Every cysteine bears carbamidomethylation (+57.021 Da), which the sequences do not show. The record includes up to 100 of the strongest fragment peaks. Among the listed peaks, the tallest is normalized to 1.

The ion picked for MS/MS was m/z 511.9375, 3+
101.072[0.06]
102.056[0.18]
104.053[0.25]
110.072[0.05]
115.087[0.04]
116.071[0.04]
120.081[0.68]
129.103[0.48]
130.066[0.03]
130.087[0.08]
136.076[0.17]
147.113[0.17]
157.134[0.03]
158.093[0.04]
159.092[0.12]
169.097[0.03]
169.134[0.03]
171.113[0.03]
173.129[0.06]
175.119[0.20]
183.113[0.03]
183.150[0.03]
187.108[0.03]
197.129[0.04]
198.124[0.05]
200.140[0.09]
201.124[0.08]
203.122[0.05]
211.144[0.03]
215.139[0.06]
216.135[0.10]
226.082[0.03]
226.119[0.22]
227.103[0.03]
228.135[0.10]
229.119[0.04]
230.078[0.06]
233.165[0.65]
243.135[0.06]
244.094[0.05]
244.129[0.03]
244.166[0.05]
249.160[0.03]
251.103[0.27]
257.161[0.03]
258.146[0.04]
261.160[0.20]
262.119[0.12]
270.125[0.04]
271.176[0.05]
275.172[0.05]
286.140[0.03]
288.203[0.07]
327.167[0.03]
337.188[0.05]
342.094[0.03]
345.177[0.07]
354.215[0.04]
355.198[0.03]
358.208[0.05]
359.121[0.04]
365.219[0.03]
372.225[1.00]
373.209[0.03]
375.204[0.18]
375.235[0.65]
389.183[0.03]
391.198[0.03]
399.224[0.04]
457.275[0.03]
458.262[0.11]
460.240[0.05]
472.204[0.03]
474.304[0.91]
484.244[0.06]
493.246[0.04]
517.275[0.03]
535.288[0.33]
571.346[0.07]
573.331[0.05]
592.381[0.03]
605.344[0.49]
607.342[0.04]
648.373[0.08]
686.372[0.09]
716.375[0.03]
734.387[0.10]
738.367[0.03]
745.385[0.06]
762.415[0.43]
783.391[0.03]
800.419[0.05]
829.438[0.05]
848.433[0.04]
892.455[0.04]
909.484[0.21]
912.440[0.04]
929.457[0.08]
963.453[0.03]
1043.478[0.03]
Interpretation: SKELLDNEMVSLR
Confidence: 0.98
Modified residues: none
Cleavages seen: 11 of 12
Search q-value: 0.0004
From protein: Major antigen-like (LOC116302485, A0A6P8ILG1)
Protein positions: 2065-2077
Observed mass: 1532.791 Da
Labelled peaks: 102.056 -> imm(E); 104.053 -> imm(M); 158.093 -> y1-NH3; 175.119 -> y1; 198.124 -> b2-H2O; 216.135 -> b2; 271.176 -> y2-NH3; 288.203 -> y2; 327.167 -> b3-H2O; 345.177 -> b3; 358.208 -> y3-NH3; 359.121 -> int(DNE); 375.235 -> y3; 457.275 -> y4-NH3; 458.262 -> b4; 472.204 -> int(LDNE); 474.304 -> y4; 571.346 -> b5; 605.344 -> y5; 686.372 -> b6; 716.375 -> y6-H2O; 734.387 -> y6; 783.391 -> b7-NH3; 800.419 -> b7; 848.433 -> y7; 912.440 -> b8-NH3; 929.457 -> b8; 963.453 -> y8; 1043.478 -> b9-NH3

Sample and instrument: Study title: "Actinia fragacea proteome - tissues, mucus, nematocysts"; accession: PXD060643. The sample was sourced from Actinia fragacea. Sample details: extract: SDT buffer protein extract, trypsin digest. Proteolysis was carried out with trypsin. Data were collected with HCD fragmentation on Q Exactive HF.